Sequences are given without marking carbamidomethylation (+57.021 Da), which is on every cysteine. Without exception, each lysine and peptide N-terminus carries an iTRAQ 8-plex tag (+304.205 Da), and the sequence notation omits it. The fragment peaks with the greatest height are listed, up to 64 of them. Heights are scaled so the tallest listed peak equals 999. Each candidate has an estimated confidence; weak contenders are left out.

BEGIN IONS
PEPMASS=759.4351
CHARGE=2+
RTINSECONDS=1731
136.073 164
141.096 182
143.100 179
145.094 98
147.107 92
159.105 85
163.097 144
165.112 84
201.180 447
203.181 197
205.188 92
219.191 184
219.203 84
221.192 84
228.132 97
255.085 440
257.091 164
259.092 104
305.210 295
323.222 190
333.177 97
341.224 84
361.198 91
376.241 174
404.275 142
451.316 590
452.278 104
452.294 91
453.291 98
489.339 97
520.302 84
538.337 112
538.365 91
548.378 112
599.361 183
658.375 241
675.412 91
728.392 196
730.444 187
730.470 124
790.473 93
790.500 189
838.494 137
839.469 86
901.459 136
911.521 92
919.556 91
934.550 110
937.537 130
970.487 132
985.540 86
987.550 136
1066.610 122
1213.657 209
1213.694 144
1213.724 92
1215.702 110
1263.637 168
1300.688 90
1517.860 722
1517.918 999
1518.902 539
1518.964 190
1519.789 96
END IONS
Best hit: FFEPEIK, strong
Elemental formula: C59[13C]14H112N14[15N]2O18
Calculated mass: 1516.8751 Da
Mass error: -12.8 ppm
Bonds covered: 4 of 6
Protein: NADH:ubiquinone oxidoreductase intermediate-associated protein 30 domain-containing protein (Ahy_B10g106561, A0A444XBU1)
Neutral mass: 1516.856 Da
Stretches of unproven order: P4-I6
Peaks accounted for:
451.316 → y1
452.278 → b1
599.361 → b2
728.392 → b3
790.500 → y4
919.556 → y5
1066.610 → y6

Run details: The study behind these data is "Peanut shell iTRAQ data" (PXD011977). This one is from Arachis hypogaea. Sample details: run type: fraction series; material: shell; extract: high-pH reversed-phase peptide fraction; itraq channels: mixed treatment conditions. Digestion enzyme: trypsin. Instrument used: TripleTOF 5600.